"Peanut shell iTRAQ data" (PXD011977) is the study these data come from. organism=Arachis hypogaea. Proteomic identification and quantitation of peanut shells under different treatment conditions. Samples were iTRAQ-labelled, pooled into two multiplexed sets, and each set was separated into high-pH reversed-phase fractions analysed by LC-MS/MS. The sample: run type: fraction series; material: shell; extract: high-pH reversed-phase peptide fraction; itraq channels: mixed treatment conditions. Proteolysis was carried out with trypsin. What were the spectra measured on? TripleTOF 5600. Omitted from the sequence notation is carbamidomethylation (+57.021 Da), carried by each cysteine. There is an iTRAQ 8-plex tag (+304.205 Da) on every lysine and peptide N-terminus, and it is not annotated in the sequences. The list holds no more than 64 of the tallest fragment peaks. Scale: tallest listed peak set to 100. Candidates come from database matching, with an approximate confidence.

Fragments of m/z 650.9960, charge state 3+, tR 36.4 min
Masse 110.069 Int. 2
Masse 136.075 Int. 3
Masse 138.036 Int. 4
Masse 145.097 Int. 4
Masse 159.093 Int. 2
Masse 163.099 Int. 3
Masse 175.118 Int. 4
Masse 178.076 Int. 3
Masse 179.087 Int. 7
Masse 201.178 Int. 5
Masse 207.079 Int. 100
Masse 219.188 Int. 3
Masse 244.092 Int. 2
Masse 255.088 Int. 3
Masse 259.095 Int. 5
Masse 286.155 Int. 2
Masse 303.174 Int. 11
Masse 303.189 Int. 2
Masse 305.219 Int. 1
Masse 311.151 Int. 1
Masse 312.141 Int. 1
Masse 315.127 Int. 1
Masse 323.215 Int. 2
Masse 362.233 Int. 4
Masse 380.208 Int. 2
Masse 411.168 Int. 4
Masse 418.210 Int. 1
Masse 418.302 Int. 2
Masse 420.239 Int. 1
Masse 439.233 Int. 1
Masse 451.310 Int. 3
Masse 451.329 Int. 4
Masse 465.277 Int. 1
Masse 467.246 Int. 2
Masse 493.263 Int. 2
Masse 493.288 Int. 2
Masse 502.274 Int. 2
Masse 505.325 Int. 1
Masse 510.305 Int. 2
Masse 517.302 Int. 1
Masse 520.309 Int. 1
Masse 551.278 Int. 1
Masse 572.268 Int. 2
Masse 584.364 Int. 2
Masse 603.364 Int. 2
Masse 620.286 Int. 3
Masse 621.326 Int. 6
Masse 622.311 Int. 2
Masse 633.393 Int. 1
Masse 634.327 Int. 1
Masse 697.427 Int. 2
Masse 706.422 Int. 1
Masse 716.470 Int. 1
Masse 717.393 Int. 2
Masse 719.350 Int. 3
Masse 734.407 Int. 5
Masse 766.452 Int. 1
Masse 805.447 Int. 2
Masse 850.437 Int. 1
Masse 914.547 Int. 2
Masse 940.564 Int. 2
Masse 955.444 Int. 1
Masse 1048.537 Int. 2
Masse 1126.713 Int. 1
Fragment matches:
175.118  y1+ +R
303.174  y2+ +Q
418.210  y3+ +N(+0.98)
620.286  y5+ +AM
719.350  y6+ +V
362.233  b1+ +G
621.326  b3+ +MQ
734.407  b4+ +I
805.447  b5+ +A
1048.537  b7+ +QD
286.155  y2-NH3+
717.393  b4-NH3+
465.277  a2+
706.422  a4+
Proposed peptides:
#1 GMQIAQDALVAMN(+0.98)QR, probability 98%
Chemical formula: C74[13C]7H139N24[15N]O26S2; Calculated monoisotopic mass: 1949.9970 Da; Explained intensity: 18%; Bond coverage: 10 of 14; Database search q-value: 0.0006; Measured neutral mass: 1949.966 Da